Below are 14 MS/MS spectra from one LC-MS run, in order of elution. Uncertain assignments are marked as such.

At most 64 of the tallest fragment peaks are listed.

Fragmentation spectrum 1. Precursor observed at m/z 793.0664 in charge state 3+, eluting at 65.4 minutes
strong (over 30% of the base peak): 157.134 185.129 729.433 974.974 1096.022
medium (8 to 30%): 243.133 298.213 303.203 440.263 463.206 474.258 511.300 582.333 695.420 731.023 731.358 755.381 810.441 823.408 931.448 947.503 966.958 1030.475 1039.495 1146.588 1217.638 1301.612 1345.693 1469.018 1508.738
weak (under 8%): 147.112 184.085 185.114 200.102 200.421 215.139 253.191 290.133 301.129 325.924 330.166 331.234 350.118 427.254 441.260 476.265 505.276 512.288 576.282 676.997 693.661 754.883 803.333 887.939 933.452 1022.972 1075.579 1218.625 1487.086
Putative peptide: ALLESSEHYQAAQHDLAAHGVK selected as M+2
Confidence in the match: 99%
Modified residues: none
Assigned peaks:
147.112: y1
303.203: y3
440.263: y4
511.300: y5
582.333: y6
695.420: y7
810.441: y8
947.503: y9
474.258: y9 2+
1075.579: y10
1146.588: y11
1217.638: y12
1345.693: y13
1508.738: y14
754.883: y14 2+
823.408: y15 2+
887.939: y16 2+
931.448: y17 2+
974.974: y18 2+
1039.495: y19 2+
1096.022: y20 2+
731.023: y20 3+
185.129: b2
298.213: b3
427.254: b4
1030.475: b9
157.134: a2
200.102: internal QA
215.139: internal LE-CO
243.133: internal LE
301.129: internal HY
330.166: internal LES
731.358: y20 3+ M+1
755.381: y14 2+ M+1

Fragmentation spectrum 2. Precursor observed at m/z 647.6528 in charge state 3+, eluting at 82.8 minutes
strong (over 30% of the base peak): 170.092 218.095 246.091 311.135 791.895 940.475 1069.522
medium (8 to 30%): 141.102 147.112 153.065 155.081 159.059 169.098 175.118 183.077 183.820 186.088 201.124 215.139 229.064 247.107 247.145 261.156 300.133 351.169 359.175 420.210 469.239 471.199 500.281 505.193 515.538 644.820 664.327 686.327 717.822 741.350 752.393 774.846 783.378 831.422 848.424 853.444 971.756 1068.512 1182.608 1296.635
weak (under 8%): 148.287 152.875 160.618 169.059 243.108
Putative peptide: NMLTGQNLESTFK[Carbamidomethyl]SGEK
Confidence in the match: 75%
Close rivals: none of these (confidence 25%)
Assigned peaks:
147.112: y1
420.210: y4
752.393: y6
853.444: y7
940.475: y8
1069.522: y9
1182.608: y10
1296.635: y11
791.895: y14 2+
848.424: y15 2+
246.091: b2
359.175: b3
783.378: y14-NH3 2+
229.064: b2-NH3
218.095: a2
186.088: internal GQ
215.139: internal LT
243.108: internal QN
300.133: internal GQN

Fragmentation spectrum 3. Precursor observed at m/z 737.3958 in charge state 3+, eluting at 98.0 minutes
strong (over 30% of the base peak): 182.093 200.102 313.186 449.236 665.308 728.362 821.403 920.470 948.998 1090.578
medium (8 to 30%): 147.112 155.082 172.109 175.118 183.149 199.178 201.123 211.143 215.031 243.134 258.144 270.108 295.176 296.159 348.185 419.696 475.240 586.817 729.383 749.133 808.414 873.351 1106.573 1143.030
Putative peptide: QAIPLIMSHQAVVGVSETGSGK selected as M+1
Confidence in the match: 90%
Modified residues: none
Assigned peaks:
147.112: y1
348.185: y4
449.236: y5
665.308: y7
821.403: y9
920.470: y10
1090.578: y12
948.998: y19 2+
200.102: b2
313.186: b3
182.093: b2-H2O
295.176: b3-H2O
296.159: b3-NH3
586.817: b11-H2O 2+
172.109: a2
183.149: internal IP-CO
211.143: internal IP

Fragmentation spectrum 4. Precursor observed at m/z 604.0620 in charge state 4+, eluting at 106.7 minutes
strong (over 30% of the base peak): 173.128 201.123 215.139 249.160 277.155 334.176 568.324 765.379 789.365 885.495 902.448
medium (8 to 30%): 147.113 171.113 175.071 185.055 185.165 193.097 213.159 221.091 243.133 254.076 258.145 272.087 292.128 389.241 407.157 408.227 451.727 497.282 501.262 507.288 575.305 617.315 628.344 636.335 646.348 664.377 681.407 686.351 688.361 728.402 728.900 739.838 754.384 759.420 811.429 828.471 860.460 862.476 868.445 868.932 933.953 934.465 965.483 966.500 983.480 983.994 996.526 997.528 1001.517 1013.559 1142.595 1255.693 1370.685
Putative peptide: IGYLVMDLHSSQAHTLAADIEK selected as M+1
Confidence in the match: 99%
Modified residues: none
Assigned peaks:
147.113: y1
389.241: y3
575.305: y5
646.348: y6
759.420: y7
860.460: y8
997.528: y9
1370.685: y13
754.384: y14 2+
868.445: y16 2+
933.953: y17 2+
983.480: y18 2+
171.113: b2
334.176: b3
258.145: y2-H2O

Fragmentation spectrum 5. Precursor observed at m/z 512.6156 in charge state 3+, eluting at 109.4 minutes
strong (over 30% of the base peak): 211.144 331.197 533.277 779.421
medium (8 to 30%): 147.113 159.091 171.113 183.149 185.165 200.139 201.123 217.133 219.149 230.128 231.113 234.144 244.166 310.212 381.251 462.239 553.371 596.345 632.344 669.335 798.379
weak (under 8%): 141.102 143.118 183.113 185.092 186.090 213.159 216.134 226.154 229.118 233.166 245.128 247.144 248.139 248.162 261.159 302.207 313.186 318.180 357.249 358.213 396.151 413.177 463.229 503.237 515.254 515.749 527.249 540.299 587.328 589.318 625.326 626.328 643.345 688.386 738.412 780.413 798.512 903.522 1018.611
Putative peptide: VIQGTSGLFVAMPSK selected as M+1
Confidence in the match: 99%
Modified residues: none
Assigned peaks:
147.113: y1
234.144: y2
331.197: y3
462.239: y4
533.277: y5
632.344: y6
779.421: y7
213.159: b2
643.345: b7
216.134: y2-H2O
313.186: y3-H2O
625.326: b7-H2O
738.412: b8-H2O
185.165: a2
143.118: internal GL-CO
171.113: internal GL
185.092: internal PS
186.090: internal QG
219.149: internal FV-CO
233.166: internal LF-CO
247.144: internal FV
261.159: internal LF
318.180: internal GLF
626.328: b7-H2O M+1

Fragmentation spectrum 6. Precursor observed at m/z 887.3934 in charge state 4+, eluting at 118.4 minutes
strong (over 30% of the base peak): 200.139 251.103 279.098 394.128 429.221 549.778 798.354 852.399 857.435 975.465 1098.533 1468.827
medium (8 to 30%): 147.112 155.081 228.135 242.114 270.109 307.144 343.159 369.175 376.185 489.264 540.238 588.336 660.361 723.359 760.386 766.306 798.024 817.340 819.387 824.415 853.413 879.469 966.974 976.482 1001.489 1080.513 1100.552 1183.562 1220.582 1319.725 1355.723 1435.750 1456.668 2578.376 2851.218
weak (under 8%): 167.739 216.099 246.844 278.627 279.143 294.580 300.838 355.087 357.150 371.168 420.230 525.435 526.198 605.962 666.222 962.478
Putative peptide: DYDANNQQAC[Carbamidomethyl]TN[Deamidated]SLPIHFNNEPGSPGDVLNDK selected as M+1
Confidence in the match: 50%
Close rivals: DYDAN[Deamidated]NQQAC[Carbamidomethyl]TNSLPIHFNNEPGSPGDVLNDK selected as M+1 (confidence 10%); DYDANN[Deamidated]QQAC[Carbamidomethyl]TNSLPIHFNNEPGSPGDVLNDK selected as M+1 (confidence 10%); none of these (confidence 30%)
Assigned peaks (best match):
147.112: y1
376.185: y3
489.264: y4
588.336: y5
760.386: y7
857.435: y8
429.221: y8 2+
1001.489: y10
1098.533: y11
549.778: y11 2+
975.465: y18 2+
1183.562: y22 2+
279.098: b2
394.128: b3
1080.513: y11-H2O
966.974: y18-NH3 2+
251.103: a2
155.081: internal PG
200.139: internal LN-CO
228.135: internal LN
242.114: internal PGS
270.109: internal PGD
343.159: internal LND
357.150: internal NNQ
369.175: internal PGDV
371.168: internal NQQ
723.359: internal PIHFNN

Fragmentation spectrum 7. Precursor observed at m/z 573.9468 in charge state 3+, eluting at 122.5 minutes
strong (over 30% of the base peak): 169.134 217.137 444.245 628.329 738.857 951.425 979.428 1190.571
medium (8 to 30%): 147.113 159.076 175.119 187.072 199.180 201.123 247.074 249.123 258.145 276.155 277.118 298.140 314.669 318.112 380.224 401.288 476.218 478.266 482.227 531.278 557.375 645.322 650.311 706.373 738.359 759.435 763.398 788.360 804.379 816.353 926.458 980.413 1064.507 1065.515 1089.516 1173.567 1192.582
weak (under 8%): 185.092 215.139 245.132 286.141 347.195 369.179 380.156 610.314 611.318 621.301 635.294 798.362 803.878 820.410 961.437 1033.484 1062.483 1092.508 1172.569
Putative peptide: no reliable match

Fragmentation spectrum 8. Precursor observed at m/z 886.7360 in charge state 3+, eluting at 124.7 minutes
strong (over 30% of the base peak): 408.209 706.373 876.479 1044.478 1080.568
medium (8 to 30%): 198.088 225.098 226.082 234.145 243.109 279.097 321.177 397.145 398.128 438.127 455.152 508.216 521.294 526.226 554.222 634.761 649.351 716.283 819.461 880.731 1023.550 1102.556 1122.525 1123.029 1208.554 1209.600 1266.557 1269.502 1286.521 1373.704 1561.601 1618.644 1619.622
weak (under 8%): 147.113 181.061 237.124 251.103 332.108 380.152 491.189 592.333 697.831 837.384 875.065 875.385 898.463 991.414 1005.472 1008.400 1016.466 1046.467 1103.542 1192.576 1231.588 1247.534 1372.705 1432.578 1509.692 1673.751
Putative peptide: QNGDGVGGSITYDYEGFGIGGAISSSK and a sodium ion in place of a proton (+21.982 Da), position not fixed by the fragments
Confidence in the match: 90%
Assigned peaks:
147.113: y1
234.145: y2
321.177: y3
408.209: y4
521.294: y5
592.333: y6
649.351: y7
706.373: y8
819.461: y9
876.479: y10
1023.550: y11
1080.568: y12
1231.588: y13
697.831: y14 2+
1509.692: y15
1044.478: y21 2+
1122.525: y23 2+
1208.554: y25 2+
243.109: b2
225.098: b2-H2O
226.082: b2-NH3
397.145: b4-H2O
398.128: b4-NH3
455.152: b5-NH3
554.222: b6-NH3
1561.601: b15-NH3
880.731: p-H2O 3+
251.103: internal YD-CO
279.097: internal YD
1123.029: y23 2+ M+1

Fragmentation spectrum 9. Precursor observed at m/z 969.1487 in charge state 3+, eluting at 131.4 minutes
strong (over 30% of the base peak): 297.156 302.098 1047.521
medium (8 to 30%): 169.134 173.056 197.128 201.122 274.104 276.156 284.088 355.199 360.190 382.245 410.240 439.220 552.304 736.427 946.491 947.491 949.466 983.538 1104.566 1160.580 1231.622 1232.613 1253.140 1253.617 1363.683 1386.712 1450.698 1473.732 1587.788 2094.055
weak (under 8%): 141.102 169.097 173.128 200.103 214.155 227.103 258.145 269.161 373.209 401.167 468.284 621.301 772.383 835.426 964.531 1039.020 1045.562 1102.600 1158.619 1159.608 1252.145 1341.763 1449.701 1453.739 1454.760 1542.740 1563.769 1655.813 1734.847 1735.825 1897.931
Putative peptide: DGEVPAQIPVYFNSPMGHEVALLYEK selected as M+2
Confidence in the match: 99%
Modified residues: none
Assigned peaks:
276.156: y2
439.220: y3
552.304: y4
736.427: y6
964.531: y8
1158.619: y10
1386.712: y12
1473.732: y13
1587.788: y14
1734.847: y15
1897.931: y16
949.466: y16 2+
2094.055: y18
1047.521: y18 2+
1252.145: y22 2+
173.056: b2
302.098: b3
401.167: b4
258.145: y2-H2O
1039.020: y18-NH3 2+
284.088: b3-H2O
274.104: a3
141.102: internal PA-CO
169.097: internal PA
169.134: internal VP-CO
197.128: internal VP
200.103: internal AQ
297.156: internal PAQ
360.190: internal PVY
410.240: internal PAQI
621.301: internal PVYFN

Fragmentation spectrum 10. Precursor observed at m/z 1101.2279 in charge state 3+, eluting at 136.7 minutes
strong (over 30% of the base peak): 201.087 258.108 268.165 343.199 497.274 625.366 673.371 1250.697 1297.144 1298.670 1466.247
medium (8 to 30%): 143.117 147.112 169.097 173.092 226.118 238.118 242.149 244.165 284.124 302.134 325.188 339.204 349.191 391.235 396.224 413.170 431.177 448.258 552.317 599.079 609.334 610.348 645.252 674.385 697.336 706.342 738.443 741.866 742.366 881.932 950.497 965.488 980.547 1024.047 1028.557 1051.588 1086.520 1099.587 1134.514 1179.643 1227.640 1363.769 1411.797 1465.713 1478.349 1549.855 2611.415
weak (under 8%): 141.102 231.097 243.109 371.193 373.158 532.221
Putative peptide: AEGIPAVAPLLQGHDSTLQ[Deamidated]EVDGMYVAFFPK
Confidence in the match: 30%
Close rivals: AEGIPAVAPLLQ[Deamidated]GHDSTLQEVDGMYVAFFPK (confidence 25%); AEGIPAVAPLLQGHDSTLQEVDGMYVAFFPK selected as M+1 (confidence 5%); none of these (confidence 40%)
The 1 Da shift has two readings: isotope or deamidation.
Assigned peaks (best match):
147.112: y1
244.165: y2
391.235: y3
609.334: y5
1297.144: y23 2+
1466.247: y27 2+
201.087: b2
258.108: b3
371.193: b4
950.497: b19 2+
173.092: a2
343.199: a4
242.149: internal AVA
268.165: internal GIP
339.204: internal GIPA

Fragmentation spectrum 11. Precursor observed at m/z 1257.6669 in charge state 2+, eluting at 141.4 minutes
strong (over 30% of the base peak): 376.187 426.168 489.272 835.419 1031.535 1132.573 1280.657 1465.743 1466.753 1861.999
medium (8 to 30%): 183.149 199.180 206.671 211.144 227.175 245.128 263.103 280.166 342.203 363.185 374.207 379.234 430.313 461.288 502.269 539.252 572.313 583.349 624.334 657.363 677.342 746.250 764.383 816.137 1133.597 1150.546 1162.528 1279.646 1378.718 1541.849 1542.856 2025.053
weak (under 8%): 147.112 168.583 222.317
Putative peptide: FDILYPLSVSVFTPVASSQVTDK selected as M+1
Confidence in the match: 99%
Modified residues: none
Assigned peaks:
147.112: y1
363.185: y3
677.342: y6
764.383: y7
835.419: y8
1031.535: y10
1132.573: y11
1279.646: y12
1378.718: y13
1465.743: y14
1861.999: y18
2025.053: y19
263.103: b2
376.187: b3
489.272: b4
572.313: y5-H2O
183.149: internal PL-CO
199.180: internal IL-CO
211.144: internal PL
227.175: internal IL
342.203: internal DIL
374.207: internal LYP
1280.657: y12 M+1
1466.753: y14 M+1

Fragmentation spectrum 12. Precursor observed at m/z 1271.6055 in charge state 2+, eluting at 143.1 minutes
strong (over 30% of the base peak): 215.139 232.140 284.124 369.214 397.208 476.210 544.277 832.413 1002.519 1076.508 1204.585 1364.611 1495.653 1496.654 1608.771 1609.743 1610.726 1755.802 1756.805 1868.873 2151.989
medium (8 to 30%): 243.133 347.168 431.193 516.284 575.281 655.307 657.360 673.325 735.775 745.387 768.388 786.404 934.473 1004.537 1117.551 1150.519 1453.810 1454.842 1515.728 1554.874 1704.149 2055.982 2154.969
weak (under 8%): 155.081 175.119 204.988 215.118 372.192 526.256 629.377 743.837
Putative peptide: EIFPGEIFLMC[Carbamidomethyl]SDGLSGLVEDGR selected as M+1
Confidence in the match: 99%
Modified residues: carbamidomethylation on C11
Assigned peaks:
175.119: y1
232.140: y2
347.168: y3
476.210: y4
575.281: y5
745.387: y7
832.413: y8
1002.519: y10
1117.551: y11
1204.585: y12
1364.611: y13
1495.653: y14
1755.802: y16
1868.873: y17
2151.989: y20
1076.508: y20 2+
243.133: b2
544.277: b5
673.325: b6
786.404: b7
215.118: y2-NH3
372.192: b3-H2O
655.307: b6-H2O
768.388: b7-H2O
215.139: a2
516.284: a5
155.081: internal PG
284.124: internal PGE
397.208: internal PGEI
431.193: internal FPGE
657.360: internal PGEIFL
1496.654: y14 M+1
1756.805: y16 M+1

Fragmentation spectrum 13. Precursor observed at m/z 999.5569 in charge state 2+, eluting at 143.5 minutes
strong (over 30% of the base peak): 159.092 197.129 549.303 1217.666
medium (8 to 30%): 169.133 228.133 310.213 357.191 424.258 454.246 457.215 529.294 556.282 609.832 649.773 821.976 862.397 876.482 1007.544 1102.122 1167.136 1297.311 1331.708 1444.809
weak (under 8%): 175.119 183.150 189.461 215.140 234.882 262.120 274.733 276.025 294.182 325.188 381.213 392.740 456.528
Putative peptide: IGWPVLNPLMDVLPASFK selected as M+1
Confidence in the match: 99%
Modified residues: none
Assigned peaks:
294.182: y2
381.213: y3
549.303: y5
876.482: y8
1217.666: y11
1331.708: y12
1444.809: y13
357.191: b3
454.246: b4
169.133: internal PV-CO
197.129: internal PV
228.133: internal LN
310.213: internal PVL
325.188: internal LNP
424.258: internal PVLN
457.215: internal PLMD
556.282: internal PLMDV
159.092: imm(W)

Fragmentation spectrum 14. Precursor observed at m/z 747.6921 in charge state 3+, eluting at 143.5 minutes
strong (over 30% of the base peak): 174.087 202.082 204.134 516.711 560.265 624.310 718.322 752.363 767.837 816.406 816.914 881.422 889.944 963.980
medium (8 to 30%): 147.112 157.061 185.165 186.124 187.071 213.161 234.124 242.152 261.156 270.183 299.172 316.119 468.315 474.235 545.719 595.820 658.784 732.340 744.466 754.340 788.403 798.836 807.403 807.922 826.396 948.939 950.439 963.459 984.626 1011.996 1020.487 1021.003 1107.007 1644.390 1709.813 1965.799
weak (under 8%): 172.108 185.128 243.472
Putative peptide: NSNFFGLVDGLNFAVQYLGK plus a calcium ion in place of two protons (+37.947 Da), site not determined
Confidence in the match: 40%
Close rivals: none of these (confidence 60%)
Assigned peaks:
147.112: y1
204.134: y2
816.406: y15 2+
889.944: y16 2+
963.459: y17 2+
1020.487: y18 2+
202.082: b2
316.119: b3
186.124: y2-H2O
807.403: y15-H2O 2+
881.422: y16-NH3 2+
1011.996: y18-NH3 2+
174.087: a2
270.183: internal GLV
299.172: internal AVQ
816.914: y15 2+ M+1

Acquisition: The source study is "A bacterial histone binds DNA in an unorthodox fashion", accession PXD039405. Sample details: organism: Bdellovibrio bacteriovorus; material: cells; extract: whole cell extract; method: Q Exactive, HCD, 120 min gradient. The protein sample was treated with trypsin for digestion. Fragmented using HCD.